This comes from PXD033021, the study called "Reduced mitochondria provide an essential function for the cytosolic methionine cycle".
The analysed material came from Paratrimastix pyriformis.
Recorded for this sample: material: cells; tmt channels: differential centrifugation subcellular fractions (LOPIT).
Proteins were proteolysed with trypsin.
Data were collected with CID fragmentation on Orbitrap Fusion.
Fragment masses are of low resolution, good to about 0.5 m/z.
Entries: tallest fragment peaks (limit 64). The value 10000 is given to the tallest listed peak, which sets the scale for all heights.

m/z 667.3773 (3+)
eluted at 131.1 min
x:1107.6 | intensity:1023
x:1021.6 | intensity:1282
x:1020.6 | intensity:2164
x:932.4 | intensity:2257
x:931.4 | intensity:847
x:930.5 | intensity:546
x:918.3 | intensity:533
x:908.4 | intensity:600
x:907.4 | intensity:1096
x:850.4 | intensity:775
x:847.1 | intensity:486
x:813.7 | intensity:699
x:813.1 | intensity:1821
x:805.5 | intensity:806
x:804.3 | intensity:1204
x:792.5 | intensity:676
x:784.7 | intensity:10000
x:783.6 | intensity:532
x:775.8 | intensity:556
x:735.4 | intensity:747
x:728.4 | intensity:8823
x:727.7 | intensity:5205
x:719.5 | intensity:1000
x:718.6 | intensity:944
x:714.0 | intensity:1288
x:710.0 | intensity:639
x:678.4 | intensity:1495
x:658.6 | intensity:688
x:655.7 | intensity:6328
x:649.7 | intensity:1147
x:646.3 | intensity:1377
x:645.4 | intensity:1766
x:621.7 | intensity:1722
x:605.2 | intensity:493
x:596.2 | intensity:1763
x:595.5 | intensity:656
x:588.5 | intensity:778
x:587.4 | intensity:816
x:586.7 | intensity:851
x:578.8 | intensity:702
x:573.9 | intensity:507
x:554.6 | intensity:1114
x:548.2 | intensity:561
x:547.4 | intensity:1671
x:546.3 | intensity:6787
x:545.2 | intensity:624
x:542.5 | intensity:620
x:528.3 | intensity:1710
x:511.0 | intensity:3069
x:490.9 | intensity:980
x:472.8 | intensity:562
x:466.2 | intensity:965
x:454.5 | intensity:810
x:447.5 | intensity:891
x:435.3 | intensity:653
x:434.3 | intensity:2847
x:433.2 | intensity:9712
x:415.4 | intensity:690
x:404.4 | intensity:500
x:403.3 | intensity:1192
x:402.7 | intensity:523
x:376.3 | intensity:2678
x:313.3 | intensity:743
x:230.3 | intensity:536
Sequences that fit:
1) [TMT6plex]-ASSIFDGLSTM[Oxidation]VIGK[TMT6plex] | firm
Elemental formula: C83[13C]8H152N18[15N]2O27S
Monoisotopic mass: 1999.1066 Da
Precursor error: +1.8 ppm
Explained intensity: 55%
Cleavages seen: 9 of 14
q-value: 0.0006
Protein: Glyceraldehyde-3-phosphate dehydrogenase (GAPDH3, A0SNX1)
Protein's organism: Paratrimastix pyriformis
Precursor neutral mass: 1999.110 Da
Order taken from the database: A1-F5, D6-G7
Peak labels:
376.3	y1
433.2	y2
434.3	y2 13C
447.5	y6^2+
454.5	b7^2+
490.9	y7^2+
511.0	b8^2+
528.3	y3-18
545.2	b9-18^2+
546.3	y3
554.6	b9^2+
645.4	y4
678.4	b11^2+
727.7	b12^2+
735.4	b5
784.7	b13^2+
792.5	y5
813.1	b14^2+
907.4	b7
908.4	b7 13C
1020.6	b8
1021.6	b8 13C
1107.6	b9